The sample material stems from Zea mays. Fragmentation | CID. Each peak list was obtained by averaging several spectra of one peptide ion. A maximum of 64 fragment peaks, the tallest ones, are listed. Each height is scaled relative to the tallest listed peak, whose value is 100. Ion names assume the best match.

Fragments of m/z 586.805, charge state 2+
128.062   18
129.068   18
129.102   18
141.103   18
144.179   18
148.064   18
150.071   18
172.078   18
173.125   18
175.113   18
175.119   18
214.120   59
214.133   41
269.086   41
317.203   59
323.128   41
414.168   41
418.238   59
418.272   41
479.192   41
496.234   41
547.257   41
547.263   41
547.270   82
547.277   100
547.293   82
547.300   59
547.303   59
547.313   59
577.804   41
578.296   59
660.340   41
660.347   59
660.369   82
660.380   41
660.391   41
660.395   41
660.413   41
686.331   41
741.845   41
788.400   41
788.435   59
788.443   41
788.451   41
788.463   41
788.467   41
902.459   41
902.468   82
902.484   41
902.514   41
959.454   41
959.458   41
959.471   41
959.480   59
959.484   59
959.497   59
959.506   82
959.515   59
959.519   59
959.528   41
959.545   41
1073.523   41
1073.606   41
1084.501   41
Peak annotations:
mz,ion
175.119,y1 +R
317.203,y3 +AA
418.238,y4 +T
547.277,y5 +E
660.369,y6 +I
788.435,y7 +Q
902.468,y8 +N
959.484,y9 +G
1073.523,y10 +N
214.120,b2 +VN
496.234,b5-NH3
577.804,precursor-H2O(2+)
578.296,precursor-NH3(2+)
414.168,int(NGNQ)
Likeliest peptide: VNGNQIETAAR [0.99]
Modifications: none
Molecular formula: C47H81N17O18
Monoisotopic mass: 1171.5945 Da
Matched intensity: 28%